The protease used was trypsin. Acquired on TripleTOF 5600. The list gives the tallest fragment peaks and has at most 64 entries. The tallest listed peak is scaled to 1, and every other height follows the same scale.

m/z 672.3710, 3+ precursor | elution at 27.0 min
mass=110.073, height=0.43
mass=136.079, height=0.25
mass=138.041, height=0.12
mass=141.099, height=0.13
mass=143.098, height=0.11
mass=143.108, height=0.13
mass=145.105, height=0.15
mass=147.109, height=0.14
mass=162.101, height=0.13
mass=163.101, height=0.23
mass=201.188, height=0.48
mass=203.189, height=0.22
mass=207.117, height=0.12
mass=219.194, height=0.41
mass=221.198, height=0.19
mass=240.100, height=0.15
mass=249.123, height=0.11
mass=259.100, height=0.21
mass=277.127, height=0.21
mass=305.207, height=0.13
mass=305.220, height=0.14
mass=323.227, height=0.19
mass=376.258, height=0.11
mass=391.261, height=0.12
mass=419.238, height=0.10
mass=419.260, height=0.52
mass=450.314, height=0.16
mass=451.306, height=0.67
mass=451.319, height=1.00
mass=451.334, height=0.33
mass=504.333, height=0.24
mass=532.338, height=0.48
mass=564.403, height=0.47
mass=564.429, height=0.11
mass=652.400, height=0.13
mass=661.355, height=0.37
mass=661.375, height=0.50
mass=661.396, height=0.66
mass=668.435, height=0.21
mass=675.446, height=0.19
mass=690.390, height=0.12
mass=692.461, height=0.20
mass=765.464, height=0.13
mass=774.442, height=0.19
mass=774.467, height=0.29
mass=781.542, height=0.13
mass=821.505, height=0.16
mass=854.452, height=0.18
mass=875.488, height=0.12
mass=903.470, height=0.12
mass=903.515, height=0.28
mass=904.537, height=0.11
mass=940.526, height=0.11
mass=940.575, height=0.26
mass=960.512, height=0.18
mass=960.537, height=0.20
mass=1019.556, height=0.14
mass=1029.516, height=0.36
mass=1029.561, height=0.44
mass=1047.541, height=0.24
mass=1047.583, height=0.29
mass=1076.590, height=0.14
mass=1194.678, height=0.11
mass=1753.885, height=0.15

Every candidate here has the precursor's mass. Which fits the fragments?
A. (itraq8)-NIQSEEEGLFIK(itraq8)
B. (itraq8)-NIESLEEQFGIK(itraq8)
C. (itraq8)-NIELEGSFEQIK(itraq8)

Answer: C

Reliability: very high
Peaks accounted for: 451.319 [y1], 419.260 [b1], 661.375 [b3], 532.338 [b2], 564.403 [y2], 1029.561 [b7-H2O], 774.467 [b4], 1047.583 [b7], 903.515 [b5], 960.537 [b6], 692.461 [y3], 675.446 [y3-NH3], 821.505 [y4], 391.261 [a1]